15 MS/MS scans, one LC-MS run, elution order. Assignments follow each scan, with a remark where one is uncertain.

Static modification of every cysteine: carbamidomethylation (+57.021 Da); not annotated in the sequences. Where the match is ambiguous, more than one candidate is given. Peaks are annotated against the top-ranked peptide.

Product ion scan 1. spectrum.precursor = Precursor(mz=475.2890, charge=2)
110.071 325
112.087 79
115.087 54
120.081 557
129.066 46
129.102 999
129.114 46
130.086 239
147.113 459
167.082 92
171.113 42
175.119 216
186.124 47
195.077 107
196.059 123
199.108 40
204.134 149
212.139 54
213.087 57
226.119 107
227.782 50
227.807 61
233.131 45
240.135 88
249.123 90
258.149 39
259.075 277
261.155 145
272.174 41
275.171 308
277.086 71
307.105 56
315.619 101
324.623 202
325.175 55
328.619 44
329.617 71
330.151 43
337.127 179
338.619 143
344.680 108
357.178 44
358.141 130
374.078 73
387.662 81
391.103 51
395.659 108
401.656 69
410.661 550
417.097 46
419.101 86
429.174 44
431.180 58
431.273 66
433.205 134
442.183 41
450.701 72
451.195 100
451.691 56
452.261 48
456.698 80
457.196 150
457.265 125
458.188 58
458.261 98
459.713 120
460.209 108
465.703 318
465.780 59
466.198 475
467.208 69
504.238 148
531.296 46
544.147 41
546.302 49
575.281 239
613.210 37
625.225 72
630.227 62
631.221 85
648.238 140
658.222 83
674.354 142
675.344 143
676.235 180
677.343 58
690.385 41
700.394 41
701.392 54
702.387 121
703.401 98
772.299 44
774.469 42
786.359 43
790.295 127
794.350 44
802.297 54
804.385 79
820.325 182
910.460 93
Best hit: not identified
Neutral mass: 948.563 Da

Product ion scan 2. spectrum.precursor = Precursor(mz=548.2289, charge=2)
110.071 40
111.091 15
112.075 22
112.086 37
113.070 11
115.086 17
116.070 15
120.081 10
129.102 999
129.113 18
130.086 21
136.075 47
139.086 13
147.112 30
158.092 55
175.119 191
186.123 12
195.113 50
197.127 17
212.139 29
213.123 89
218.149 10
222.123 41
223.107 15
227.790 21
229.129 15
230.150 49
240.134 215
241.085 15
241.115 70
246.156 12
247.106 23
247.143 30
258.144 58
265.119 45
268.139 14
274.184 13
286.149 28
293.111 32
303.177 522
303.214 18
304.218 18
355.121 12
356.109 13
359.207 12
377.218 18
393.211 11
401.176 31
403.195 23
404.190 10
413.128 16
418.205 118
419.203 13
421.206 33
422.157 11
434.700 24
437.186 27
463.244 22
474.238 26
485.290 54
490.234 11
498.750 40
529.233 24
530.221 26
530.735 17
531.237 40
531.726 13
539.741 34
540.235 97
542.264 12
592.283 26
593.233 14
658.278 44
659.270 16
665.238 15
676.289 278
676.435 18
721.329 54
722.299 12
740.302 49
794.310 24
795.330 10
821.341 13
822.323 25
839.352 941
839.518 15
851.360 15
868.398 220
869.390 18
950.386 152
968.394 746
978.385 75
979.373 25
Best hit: no peptide assigned
Neutral mass: 1094.443 Da
Several fragments fit a peptide of similar m/z: KEYEEDGAR, 2+, precursor 548.75. Ions: y1 175.119, y2 246.156, b2 258.144, y3 303.177, y4 418.205, b3 421.206, y6 676.289, y7 839.352, y8 968.394

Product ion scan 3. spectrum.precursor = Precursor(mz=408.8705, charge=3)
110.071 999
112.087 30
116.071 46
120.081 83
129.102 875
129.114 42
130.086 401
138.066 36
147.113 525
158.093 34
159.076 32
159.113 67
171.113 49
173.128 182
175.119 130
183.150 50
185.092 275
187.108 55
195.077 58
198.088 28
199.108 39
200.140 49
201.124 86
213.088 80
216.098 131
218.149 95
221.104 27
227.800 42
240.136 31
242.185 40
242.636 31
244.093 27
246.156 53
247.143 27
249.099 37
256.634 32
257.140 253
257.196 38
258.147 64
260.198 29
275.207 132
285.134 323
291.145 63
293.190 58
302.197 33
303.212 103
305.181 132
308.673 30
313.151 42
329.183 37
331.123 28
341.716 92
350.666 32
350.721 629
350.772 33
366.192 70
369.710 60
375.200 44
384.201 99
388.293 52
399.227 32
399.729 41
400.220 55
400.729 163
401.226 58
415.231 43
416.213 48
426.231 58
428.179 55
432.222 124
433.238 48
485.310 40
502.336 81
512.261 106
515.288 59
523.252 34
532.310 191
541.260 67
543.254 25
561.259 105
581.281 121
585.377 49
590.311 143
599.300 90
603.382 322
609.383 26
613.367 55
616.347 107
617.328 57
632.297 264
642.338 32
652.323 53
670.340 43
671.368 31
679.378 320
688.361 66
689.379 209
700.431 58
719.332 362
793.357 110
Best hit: no confident match
Neutral mass: 1223.590 Da
Several fragments fit a peptide of similar m/z: VSAEGEAR, 2+, precursor 409.70. Ions: y1 175.119, b2 187.108, y2 246.156, b3 258.147, y3 375.200, y4 432.222, y5 561.259, y6 632.297, y7 719.332

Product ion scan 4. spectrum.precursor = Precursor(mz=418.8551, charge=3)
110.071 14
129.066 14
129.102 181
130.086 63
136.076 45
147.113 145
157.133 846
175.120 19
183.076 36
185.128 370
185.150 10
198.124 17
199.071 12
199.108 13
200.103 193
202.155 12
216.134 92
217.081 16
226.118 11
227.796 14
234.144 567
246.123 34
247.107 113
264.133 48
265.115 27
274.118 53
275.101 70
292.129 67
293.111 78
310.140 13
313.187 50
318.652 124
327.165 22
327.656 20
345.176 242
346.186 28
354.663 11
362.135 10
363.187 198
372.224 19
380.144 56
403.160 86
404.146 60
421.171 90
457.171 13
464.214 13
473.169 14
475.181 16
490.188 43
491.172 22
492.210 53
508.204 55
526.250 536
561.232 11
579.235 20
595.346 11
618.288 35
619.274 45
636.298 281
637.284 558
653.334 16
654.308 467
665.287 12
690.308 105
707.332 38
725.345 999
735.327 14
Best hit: no reliable match
Neutral mass: 1253.543 Da

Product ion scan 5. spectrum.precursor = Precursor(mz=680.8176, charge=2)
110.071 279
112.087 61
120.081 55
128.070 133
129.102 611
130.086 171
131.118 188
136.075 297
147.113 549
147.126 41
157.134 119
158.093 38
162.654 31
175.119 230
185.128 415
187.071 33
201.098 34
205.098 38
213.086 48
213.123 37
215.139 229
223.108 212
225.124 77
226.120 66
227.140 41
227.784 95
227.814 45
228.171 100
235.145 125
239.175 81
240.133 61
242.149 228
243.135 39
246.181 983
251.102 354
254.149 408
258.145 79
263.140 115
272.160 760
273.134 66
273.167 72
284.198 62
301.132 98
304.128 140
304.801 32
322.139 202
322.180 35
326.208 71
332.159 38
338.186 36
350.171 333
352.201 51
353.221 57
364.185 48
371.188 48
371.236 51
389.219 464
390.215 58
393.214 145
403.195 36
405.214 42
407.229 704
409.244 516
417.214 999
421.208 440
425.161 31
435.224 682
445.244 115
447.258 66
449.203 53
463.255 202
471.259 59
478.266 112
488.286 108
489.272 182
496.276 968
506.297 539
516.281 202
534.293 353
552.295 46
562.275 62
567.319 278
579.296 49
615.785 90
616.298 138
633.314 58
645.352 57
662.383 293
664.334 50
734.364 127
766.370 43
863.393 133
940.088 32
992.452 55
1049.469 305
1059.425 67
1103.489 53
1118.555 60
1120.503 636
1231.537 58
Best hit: no reliable match
Neutral mass: 1359.621 Da

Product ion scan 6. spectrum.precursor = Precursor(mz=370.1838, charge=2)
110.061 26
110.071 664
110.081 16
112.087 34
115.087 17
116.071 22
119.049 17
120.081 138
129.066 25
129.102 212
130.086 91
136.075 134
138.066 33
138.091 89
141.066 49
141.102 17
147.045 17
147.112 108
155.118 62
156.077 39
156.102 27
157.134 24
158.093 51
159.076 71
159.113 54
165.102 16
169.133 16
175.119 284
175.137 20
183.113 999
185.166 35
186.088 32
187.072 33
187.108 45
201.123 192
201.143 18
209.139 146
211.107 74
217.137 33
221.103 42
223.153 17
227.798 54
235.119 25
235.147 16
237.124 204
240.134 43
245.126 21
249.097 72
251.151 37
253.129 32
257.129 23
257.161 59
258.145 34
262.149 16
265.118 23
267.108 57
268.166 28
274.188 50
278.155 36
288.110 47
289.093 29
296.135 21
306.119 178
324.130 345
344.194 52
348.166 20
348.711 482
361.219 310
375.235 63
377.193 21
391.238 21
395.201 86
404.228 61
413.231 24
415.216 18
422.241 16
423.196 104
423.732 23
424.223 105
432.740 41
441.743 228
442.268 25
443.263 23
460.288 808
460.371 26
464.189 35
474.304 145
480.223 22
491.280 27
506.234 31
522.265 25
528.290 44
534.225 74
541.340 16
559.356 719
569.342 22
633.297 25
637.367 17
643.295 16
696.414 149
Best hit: not identified
Neutral mass: 738.353 Da

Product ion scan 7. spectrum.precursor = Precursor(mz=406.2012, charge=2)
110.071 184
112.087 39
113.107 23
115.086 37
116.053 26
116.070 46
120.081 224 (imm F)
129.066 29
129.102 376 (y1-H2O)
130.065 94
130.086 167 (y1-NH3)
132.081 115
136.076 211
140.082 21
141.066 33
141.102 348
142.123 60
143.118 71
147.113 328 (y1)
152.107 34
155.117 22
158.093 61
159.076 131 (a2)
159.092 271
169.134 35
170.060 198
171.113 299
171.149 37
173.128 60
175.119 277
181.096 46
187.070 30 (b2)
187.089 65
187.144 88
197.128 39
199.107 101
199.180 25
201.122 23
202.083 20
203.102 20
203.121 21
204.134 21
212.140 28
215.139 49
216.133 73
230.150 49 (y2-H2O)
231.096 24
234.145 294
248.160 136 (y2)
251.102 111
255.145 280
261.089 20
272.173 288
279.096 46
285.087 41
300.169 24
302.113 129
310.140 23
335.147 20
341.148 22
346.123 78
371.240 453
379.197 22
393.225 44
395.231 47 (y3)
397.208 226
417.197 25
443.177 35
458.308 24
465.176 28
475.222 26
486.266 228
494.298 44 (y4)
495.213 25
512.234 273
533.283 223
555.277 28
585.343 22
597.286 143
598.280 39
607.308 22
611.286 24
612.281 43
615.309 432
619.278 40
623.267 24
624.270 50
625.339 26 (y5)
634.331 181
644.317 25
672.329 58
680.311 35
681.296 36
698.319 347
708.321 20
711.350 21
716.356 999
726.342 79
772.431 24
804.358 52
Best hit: DAMVFTK (fair)
Neutral mass: 810.388 Da

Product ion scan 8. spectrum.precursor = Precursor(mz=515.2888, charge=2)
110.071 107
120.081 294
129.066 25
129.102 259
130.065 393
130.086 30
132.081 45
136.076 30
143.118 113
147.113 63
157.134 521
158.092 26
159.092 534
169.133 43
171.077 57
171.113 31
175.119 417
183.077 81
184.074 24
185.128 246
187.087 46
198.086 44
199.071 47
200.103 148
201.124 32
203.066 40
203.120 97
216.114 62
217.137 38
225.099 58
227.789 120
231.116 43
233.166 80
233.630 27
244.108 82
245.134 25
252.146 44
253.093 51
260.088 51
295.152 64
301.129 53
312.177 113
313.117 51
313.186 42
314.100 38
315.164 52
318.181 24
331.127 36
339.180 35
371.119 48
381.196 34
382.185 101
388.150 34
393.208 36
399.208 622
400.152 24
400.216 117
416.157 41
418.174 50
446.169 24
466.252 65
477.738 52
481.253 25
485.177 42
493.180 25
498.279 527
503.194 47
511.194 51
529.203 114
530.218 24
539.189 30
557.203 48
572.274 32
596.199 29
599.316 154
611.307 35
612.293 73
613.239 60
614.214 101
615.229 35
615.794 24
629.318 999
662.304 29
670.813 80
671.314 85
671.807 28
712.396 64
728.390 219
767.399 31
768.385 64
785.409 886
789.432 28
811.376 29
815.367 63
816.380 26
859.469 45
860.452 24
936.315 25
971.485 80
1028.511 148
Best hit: unassigned
Neutral mass: 1028.563 Da

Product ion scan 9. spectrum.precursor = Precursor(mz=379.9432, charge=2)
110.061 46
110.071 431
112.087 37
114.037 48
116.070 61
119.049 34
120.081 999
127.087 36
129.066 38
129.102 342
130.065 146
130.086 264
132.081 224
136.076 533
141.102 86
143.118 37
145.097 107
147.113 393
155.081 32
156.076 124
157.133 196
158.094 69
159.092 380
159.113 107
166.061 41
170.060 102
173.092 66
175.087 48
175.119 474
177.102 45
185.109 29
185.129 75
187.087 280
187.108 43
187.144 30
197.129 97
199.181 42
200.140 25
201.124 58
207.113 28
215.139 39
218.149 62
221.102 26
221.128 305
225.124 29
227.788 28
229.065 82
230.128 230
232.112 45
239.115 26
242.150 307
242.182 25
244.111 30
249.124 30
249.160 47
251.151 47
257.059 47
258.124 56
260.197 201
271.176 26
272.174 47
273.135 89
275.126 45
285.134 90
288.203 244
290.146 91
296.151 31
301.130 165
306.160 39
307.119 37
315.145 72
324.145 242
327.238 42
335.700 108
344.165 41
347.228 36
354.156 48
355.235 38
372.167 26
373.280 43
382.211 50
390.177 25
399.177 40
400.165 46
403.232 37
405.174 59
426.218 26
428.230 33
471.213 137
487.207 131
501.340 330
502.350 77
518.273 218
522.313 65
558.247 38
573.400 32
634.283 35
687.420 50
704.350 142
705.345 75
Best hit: no peptide assigned
Neutral mass: 757.872 Da

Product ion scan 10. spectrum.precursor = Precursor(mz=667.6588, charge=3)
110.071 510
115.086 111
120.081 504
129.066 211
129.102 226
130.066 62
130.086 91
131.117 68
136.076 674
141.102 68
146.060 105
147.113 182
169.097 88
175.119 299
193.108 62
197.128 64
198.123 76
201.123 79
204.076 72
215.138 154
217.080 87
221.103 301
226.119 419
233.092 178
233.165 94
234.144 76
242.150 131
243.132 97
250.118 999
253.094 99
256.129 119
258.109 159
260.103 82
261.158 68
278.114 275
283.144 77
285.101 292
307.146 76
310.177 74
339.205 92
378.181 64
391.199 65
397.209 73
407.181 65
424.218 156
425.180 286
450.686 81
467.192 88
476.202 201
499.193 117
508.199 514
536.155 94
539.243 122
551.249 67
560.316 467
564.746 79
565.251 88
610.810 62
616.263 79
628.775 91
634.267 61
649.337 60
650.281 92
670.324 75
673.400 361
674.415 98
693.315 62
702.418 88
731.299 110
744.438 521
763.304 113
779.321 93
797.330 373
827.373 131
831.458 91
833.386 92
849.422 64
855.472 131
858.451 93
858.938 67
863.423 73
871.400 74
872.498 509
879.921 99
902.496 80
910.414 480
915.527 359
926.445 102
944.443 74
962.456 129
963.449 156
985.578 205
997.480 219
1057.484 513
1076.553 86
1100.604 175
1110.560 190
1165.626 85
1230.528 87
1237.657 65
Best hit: unknown
Neutral mass: 1999.955 Da

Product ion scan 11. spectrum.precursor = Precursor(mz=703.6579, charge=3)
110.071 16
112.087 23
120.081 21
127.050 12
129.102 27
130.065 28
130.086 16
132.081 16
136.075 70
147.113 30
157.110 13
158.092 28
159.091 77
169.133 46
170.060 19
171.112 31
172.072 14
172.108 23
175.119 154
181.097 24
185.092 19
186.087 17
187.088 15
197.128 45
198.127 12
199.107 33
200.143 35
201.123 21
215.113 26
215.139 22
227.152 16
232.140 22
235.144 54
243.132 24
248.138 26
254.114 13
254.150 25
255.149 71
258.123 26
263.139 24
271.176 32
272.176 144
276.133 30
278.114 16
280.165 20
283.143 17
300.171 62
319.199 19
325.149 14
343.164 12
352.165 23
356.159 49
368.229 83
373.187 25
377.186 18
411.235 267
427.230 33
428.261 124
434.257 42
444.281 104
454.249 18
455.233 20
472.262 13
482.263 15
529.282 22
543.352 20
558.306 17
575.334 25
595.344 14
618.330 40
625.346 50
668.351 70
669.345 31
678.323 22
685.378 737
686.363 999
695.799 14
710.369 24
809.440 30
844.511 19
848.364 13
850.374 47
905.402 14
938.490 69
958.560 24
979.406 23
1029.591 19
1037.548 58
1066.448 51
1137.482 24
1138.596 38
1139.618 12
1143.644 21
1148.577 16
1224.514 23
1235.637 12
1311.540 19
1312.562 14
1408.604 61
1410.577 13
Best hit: no reliable match
Neutral mass: 2107.952 Da
Several fragments fit a peptide of similar m/z: GNPTVEVDLYTAK, 2+, precursor 703.86. Ions: y1 147.113, b2 172.072, y3 319.199, y4 482.263, y5 595.344, y6 710.369, y7 809.440, y9 1037.548, y10 1138.596

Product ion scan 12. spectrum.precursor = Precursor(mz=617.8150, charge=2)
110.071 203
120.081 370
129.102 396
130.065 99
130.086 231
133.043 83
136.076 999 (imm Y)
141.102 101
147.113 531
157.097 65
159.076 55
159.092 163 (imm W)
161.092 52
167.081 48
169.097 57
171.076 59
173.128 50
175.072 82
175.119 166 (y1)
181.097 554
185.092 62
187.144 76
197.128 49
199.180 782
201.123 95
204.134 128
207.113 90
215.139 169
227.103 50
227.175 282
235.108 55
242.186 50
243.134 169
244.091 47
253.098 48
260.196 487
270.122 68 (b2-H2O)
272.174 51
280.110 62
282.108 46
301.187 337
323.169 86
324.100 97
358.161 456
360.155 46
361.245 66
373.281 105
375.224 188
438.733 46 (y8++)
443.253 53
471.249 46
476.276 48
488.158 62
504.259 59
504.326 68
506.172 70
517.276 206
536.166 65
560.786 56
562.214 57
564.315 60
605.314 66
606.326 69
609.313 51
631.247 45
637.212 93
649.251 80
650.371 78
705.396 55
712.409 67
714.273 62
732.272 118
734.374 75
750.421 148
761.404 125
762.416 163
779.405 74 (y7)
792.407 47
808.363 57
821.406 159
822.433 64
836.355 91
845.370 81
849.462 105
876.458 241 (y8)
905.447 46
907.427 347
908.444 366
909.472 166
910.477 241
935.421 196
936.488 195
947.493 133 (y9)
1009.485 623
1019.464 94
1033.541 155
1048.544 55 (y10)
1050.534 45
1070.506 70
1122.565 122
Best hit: WTAPEAALYGR (fair) or WTAPEAIQYR (speculative)
Neutral mass: 1233.615 Da

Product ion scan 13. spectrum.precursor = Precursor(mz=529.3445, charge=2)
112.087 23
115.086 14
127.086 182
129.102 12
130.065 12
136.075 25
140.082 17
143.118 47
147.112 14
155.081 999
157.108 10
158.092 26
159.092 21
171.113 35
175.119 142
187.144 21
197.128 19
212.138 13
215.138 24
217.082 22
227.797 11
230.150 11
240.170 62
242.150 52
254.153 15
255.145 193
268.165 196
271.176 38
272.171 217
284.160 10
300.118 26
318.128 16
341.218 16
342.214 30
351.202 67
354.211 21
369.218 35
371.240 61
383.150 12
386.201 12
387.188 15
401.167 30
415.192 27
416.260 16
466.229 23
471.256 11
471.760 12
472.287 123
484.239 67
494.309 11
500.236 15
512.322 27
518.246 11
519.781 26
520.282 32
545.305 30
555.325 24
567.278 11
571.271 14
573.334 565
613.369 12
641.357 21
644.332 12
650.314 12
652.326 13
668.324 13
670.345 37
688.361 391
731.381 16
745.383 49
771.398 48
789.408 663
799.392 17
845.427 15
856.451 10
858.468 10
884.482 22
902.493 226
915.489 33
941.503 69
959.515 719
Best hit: no reliable match
Neutral mass: 1056.674 Da

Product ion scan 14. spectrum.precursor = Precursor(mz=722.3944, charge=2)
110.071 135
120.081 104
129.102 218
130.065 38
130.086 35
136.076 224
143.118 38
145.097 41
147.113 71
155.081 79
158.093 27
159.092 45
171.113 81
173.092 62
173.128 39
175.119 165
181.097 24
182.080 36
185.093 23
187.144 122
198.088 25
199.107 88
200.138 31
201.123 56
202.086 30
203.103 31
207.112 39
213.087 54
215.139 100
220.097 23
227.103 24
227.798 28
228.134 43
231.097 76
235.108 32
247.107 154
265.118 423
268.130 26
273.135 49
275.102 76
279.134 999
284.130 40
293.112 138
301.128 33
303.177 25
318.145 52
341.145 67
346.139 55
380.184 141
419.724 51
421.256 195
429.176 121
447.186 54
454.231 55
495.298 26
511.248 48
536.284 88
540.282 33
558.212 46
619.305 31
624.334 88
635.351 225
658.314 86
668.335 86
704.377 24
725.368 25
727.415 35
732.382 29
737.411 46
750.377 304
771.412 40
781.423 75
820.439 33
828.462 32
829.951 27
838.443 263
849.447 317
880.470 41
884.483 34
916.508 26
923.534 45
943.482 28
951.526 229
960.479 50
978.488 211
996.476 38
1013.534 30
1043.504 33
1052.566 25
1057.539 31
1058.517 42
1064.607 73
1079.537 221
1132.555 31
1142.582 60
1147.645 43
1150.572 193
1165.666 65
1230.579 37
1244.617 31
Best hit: no peptide assigned
Neutral mass: 1442.774 Da
Several fragments fit a peptide of similar m/z: EYATEVDVDFVR, 2+, precursor 721.84. Ions: y1 175.119, b2 293.112, y3 421.256, y4 536.284, y5 635.351, y6 750.377, y7 849.447, y8 978.488, y9 1079.537, y10 1150.572

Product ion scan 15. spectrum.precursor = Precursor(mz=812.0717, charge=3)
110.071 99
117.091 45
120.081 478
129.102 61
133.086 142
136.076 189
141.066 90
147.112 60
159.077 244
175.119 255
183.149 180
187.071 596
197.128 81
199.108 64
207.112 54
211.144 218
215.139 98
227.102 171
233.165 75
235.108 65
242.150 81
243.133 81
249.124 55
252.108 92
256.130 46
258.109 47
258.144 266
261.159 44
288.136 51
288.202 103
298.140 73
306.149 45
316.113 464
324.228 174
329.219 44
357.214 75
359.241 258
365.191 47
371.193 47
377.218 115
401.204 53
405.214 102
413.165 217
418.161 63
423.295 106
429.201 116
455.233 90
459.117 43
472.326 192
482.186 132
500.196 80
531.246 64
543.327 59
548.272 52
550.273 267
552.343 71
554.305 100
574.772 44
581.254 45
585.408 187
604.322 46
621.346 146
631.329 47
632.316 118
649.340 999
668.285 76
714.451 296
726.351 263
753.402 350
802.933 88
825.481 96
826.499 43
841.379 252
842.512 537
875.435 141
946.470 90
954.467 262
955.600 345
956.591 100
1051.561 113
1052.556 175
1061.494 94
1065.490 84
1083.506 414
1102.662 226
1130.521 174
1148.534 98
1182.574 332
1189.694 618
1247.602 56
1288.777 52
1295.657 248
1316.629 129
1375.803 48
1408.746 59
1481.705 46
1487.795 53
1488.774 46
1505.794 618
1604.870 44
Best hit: unassigned
Neutral mass: 2433.193 Da
Several fragments fit a peptide of similar m/z: HNLGQVPEADSVSFLQELLALR, 3+, precursor 812.77. Ions: y1 175.119, b2 252.108, y2 288.202, y3 359.241, b3 365.191, y4 472.326, b5 550.273, y5 585.408, b6 649.340, y6 714.451, y7 842.512, b8 875.435, b9 946.470, y8 955.600, y9 1102.662, b11 1148.534, y10 1189.694, b12 1247.602, y12 1375.803, b14 1481.705

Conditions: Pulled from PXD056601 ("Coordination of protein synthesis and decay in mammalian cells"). The sample is from Mus musculus. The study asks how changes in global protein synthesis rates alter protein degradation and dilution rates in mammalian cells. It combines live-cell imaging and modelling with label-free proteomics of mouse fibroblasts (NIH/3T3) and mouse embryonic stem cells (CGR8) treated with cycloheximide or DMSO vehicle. Cleavage enzyme: trypsin. Peptides were fragmented with HCD and the spectra were recorded on Orbitrap Exploris 480.